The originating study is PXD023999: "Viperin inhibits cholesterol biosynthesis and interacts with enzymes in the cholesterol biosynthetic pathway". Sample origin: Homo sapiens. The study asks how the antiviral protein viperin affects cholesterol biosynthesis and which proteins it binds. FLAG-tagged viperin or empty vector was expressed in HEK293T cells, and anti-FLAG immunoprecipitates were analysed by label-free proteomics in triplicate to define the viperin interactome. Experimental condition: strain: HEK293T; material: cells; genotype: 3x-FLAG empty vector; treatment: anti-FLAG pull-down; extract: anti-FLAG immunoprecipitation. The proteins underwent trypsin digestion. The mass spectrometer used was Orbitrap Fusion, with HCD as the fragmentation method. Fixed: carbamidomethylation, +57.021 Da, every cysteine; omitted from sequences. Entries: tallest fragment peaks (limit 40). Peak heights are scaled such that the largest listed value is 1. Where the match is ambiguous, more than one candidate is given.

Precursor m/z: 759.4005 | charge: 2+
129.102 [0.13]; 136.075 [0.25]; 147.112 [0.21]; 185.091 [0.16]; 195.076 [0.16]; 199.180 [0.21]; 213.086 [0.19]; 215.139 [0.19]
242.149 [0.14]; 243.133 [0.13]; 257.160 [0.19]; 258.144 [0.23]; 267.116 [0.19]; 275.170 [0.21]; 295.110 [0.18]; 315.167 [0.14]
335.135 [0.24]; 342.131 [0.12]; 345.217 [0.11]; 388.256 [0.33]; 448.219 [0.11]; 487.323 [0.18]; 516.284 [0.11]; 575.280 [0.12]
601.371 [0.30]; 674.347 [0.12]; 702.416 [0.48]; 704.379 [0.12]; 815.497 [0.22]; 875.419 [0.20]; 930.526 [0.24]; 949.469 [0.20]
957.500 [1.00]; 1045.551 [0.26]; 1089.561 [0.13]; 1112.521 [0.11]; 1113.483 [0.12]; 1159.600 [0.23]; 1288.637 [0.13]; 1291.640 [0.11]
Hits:
* LINGYPSVVNAENK [90%]
Intensity explained: 31%
Organism: Homo sapiens
Neutral mass: 1516.786 Da
Residues whose order the peaks leave open: N3-Y5, P6-V8, N10-N13
Marked peaks: y1-H2O 129.102 | Y immonium 136.075 | y1 147.112 | a2 199.180 | internal NGY 335.135 | internal INGY 448.219 | y5 575.280 | y6 674.347 | y9 957.500 | y12 1291.640
Probably co-isolated: ETENDDLTNVIQK [z=2] - y2 275.170 | y3 388.256 | y4 487.323 | y5 601.371 | y6 702.416 | y7 815.497 | y8 930.526 | y9 1045.551 | y10 1159.600 | y11 1288.637